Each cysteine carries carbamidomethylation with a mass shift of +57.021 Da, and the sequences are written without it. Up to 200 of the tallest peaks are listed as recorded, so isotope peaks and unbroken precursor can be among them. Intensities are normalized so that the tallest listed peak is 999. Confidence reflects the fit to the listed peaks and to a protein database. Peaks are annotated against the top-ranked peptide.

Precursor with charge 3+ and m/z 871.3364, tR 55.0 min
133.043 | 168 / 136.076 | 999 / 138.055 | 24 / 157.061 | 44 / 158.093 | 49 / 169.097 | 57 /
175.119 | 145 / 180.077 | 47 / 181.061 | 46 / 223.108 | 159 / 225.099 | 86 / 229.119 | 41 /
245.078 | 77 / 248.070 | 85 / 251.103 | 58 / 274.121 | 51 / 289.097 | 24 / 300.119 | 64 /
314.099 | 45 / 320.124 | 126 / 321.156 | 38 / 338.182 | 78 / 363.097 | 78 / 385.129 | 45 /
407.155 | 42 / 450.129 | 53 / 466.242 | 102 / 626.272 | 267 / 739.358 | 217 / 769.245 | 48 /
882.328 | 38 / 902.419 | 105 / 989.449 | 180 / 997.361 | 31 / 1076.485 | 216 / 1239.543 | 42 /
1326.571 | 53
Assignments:
133.043 → imm. C(cam)
136.076 → imm. Y
158.093 → y1-NH3
175.119 → y1
223.108 → int. SY-CO
229.119 → int. DI
245.078 → int. DE
248.070 → int. SC
251.103 → int. SY
274.121 → int. LC
289.097 → int. CQ
320.124 → b3
321.156 → y2-NH3
338.182 → y2
363.097 → int. CSD
407.155 → b4
450.129 → int. SCSD
466.242 → y3
626.272 → y4
739.358 → y5
769.245 → b7
882.328 → b8
902.419 → y6
989.449 → y7
997.361 → b9
1076.485 → y8
1239.543 → y9
1326.571 → y10
Candidate: DGFSCSDIDECSYSSYLCQYR - 99%
Modifications: only the fixed ones
Bond coverage: 15 of 20
Order not fixed by the main ion series: D1-F3, C5-D7, E10-C11

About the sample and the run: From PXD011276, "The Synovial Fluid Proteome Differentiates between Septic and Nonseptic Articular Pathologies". Sample source (organism): Equus caballus. Sample conditions: material: synovial fluid; health: osteoarthritis; extract: ProteoMiner low-abundance protein enrichment, on-bead tryptic digest. For digestion, trypsin was used. The spectra were recorded on Q Exactive.